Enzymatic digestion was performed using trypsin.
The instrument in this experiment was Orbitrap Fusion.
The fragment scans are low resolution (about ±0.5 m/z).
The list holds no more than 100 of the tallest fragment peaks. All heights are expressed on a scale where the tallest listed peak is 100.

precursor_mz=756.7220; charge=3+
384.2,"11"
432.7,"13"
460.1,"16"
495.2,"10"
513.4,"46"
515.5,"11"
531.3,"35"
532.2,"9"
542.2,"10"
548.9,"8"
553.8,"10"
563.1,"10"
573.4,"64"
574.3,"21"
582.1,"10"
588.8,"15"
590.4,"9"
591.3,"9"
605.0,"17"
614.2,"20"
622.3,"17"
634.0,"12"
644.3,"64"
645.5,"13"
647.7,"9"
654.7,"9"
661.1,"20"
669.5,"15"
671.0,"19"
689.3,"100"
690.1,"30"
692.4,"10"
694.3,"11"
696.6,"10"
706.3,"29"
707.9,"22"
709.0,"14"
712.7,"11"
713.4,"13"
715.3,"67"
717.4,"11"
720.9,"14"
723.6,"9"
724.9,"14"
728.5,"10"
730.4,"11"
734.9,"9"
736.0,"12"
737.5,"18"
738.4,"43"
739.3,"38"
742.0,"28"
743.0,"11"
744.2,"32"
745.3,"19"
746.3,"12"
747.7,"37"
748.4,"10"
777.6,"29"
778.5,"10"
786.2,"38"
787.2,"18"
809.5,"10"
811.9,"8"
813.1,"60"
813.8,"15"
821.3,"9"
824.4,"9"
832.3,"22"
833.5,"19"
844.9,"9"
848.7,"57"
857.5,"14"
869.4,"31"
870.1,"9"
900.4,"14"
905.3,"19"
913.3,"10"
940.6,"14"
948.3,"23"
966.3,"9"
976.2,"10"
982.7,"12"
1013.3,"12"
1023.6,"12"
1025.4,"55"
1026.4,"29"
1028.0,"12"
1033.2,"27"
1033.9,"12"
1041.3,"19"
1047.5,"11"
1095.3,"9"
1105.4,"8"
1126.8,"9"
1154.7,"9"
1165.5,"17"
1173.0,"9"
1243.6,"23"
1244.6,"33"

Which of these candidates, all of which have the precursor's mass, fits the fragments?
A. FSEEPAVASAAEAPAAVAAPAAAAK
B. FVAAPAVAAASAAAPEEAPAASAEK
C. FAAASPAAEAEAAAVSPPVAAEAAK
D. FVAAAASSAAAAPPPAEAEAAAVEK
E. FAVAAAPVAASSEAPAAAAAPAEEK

It's E: FAVAAAPVAASSEAPAAAAAPAEEK.

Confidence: 0.99
Matched peaks:
- y5, 573.4
- y6, 644.3
- y7, 715.3
- y8, 786.2
- y9, 857.5
- y11, 1025.4
- y12(2+), 548.9
- y16(2+), 736.0
- y21(2+), 940.6
- y22(2+), 976.2
- b6, 531.3
- b14, 1243.6
- b14(2+), 622.3
- b15(2+), 671.0
- b16(2+), 706.3
- b17(2+), 742.0
- b18(2+), 777.6
- b19(2+), 813.1
- b20(2+), 848.7
- b12-H2O(2+) or y11(2+), 513.4
- y19(2+) or b10, 869.4
- b6 M+1, 532.2
- y5 M+1, 574.3
- y6 M+1, 645.5
- y8 M+1, 787.2
- y11 M+1, 1026.4